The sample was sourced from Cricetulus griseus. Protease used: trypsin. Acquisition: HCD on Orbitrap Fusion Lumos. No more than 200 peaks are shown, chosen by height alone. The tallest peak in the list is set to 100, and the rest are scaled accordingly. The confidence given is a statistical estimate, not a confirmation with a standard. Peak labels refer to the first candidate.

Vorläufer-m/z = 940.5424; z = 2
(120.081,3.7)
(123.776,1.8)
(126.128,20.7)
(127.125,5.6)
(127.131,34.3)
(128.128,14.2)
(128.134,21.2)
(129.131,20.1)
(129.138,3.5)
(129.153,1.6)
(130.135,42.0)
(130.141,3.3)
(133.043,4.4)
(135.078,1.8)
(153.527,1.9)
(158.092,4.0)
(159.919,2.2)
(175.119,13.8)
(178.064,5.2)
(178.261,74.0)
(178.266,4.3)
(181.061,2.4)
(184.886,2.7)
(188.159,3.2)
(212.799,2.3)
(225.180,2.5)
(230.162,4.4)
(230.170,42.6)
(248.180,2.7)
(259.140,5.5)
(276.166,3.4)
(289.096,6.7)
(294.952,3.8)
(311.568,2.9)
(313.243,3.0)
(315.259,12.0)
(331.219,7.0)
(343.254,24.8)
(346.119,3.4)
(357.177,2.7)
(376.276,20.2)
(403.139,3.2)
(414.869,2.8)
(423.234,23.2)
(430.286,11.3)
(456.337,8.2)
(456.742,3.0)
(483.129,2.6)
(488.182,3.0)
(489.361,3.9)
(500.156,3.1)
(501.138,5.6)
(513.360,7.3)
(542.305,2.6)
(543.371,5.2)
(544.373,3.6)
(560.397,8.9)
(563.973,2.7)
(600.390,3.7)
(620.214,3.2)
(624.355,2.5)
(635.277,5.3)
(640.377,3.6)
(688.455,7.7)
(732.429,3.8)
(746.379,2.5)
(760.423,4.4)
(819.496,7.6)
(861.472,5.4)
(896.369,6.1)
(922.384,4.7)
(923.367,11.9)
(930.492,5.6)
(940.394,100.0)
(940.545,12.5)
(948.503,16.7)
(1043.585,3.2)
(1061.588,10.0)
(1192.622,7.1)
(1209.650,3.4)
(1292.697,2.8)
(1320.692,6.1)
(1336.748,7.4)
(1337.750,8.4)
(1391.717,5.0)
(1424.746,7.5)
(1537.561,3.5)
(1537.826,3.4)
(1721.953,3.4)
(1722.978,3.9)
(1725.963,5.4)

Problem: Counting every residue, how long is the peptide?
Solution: The peptide has 13 residues.

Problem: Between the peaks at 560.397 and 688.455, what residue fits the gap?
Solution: The gap is 128.058, which matches glutamine (Q), residue mass 128.059.

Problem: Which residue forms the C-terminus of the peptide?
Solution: K (lysine).

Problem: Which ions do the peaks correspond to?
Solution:
376.276,y1 +K(+229.16)
489.361,y2 +I
560.397,y3 +A
688.455,y4 +Q
819.496,y5 +M
1424.746,y11
1537.826,y12 +L
343.254,b1 +(+229.16)-I
456.337,b2 +L
513.360,b3 +G
600.390,b4 +S
760.423,b5 +C(+57.02)
861.472,b6 +T
948.503,b7 +S
1061.588,b8 +L
1192.622,b9 +M
1320.692,b10 +Q
1391.717,b11 +A
543.371,y3-NH3
930.492,b7-H2O
1043.585,b8-H2O
315.259,a1
732.429,a5
1292.697,a10
940.545,precursor++
133.043,immonium C(cam)
230.170,intact tag
126.128,tag reporter
127.125,tag reporter
127.131,tag reporter
128.128,tag reporter
128.134,tag reporter
129.131,tag reporter
129.138,tag reporter
130.135,tag reporter
130.141,tag reporter
544.373,y3-NH3 M+1

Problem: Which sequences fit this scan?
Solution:
  (+229.16)-ILGSC(+57.02)TSLMQAIK(+229.16) [99%]

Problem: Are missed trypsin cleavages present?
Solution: Zero missed sites.

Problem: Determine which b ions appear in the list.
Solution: b1, b2, b3, b4, b5, b6, b7, b8, b9, b10 and b11.

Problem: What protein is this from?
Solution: Huntingtin-interacting protein 1 (I79_007259, G3HA18), residues 874 to 886 (other genes whose proteins hold it: 3).